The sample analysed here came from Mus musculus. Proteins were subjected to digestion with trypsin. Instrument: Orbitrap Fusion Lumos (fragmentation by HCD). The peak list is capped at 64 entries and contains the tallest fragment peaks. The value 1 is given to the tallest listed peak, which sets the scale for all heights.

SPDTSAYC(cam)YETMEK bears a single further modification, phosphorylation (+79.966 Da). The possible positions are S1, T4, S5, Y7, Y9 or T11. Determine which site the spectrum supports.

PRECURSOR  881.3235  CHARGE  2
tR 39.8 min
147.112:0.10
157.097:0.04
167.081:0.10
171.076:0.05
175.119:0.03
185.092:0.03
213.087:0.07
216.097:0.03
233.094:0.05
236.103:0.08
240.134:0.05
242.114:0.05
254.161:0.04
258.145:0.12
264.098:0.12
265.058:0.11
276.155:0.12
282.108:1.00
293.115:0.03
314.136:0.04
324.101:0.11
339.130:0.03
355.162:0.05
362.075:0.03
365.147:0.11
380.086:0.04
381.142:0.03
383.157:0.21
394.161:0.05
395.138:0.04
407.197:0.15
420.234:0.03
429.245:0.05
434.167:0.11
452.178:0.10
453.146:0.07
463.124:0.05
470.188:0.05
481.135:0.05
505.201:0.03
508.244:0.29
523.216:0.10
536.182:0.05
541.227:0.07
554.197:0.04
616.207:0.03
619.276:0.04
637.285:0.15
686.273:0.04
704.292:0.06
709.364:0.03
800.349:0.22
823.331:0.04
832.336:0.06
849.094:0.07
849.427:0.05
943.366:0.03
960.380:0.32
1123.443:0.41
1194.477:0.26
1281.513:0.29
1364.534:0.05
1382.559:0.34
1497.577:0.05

The modification is placed on S1, which gives S(ph)PDTSAYC(cam)YETMEK. b2 at 265.058, y11 at 1382.559 and y12 at 1497.577 can be matched with the modification on S1, but not with it on T4. Ion evidence (b2 at 265.058, y10 at 1281.513 and y11 at 1382.559) fits S1, not S5. Compatible with y8 at 1123.443, y10 at 1281.513 and y11 at 1382.559: S1. Not compatible: Y7.

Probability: 99%
Fragment assignments:
m/z 282.108: b3-H3PO4
m/z 1123.443: y8
m/z 1382.559: y11
m/z 960.380: y7
m/z 508.244: y4
m/z 1281.513: y10
m/z 1194.477: y9
m/z 800.349: y6
m/z 383.157: b4-H3PO4
m/z 637.285: y5
m/z 407.197: y3
m/z 258.145: y2-H2O
m/z 276.155: y2
m/z 324.101: internal YC(cam)
m/z 265.058: b2
m/z 147.112: y1
m/z 167.081: b2-H3PO4
m/z 453.146: internal C(cam)YE
m/z 541.227: b6-H3PO4
m/z 213.087: internal PD
m/z 704.292: b7-H3PO4
m/z 832.336: p-H3PO4^2
m/z 463.124: b4-H2O
m/z 394.161: internal YET
m/z 470.188: b5-H3PO4
m/z 233.094: internal TM
m/z 1497.577: y12
m/z 481.135: b4
m/z 619.276: y5-H2O
m/z 380.086: b3
m/z 314.136: internal PDT
m/z 395.138: internal AYC(cam)
m/z 185.092: internal PD-CO
m/z 616.207: internal YC(cam)YE
m/z 362.075: b3-H2O
m/z 293.115: internal YE